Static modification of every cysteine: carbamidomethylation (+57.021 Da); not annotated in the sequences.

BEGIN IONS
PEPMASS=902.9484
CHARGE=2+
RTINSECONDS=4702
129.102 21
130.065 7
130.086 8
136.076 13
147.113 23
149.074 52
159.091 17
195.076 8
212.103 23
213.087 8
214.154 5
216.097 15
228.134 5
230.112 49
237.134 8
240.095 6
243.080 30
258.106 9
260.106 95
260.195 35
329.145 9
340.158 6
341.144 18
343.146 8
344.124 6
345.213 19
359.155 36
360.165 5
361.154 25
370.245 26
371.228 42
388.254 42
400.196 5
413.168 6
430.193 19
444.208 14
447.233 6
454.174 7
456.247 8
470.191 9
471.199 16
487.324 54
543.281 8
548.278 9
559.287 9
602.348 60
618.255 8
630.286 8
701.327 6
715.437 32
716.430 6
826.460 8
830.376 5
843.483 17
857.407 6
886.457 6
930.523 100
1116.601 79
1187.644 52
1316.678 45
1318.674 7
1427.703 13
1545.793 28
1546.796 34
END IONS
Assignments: 147.113 y1 +K; 260.195 y2 +L; 388.254 y3 +Q; 487.324 y4 +V; 602.348 y5 +D; 715.437 y6 +I; 843.483 y7 +Q; 930.523 y8 +S; 1116.601 y9 +W; 1187.644 y10 +A; 1316.678 y11 +E; 1545.793 y13 +TQ; 260.106 b2 +MQ; 361.154 b3 +T; 618.255 b5 +QE; 129.102 y1-H2O; 130.086 y1-NH3; 370.245 y3-H2O; 371.228 y3-NH3; 826.460 y7-NH3; 1427.703 y12-NH3; 243.080 b2-NH3; 343.146 b3-H2O; 344.124 b3-NH3; 471.199 b4-H2O; 212.103 internal-QT-H2O; 216.097 internal-SQ; 228.134 internal-VQ; 230.112 internal-QT; 240.095 internal-QE-H2O; 258.106 internal-QE; 329.145 internal-QEA; 341.144 internal-TQE-H2O; 359.155 internal-TQE; 430.193 internal-TQEA; 444.208 internal-SQID; 456.247 internal-QIDV; 159.091 imm(W); 1546.796 y13 isotope
ID: MQTQEAWSQIDVQLK
Reliability: 99%
Modified residues: none; Molecular formula: C78H125N21O26S; Precursor mass error: -0.2 ppm; Bond coverage: 13 of 14; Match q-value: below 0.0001; Species: Streptococcus mutans; Residues the ladder does not order: M1-Q2

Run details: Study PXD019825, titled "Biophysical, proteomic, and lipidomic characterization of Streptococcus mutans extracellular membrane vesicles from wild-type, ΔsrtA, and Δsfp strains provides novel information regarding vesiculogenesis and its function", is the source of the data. The sample material stems from Streptococcus mutans serotype C. Conditions of this sample: material: cytoplasmic membrane; medium: Terleckyj defined medium; genotype: srtA deletion. Digest: trypsin. What were the spectra measured on? Q Exactive HF.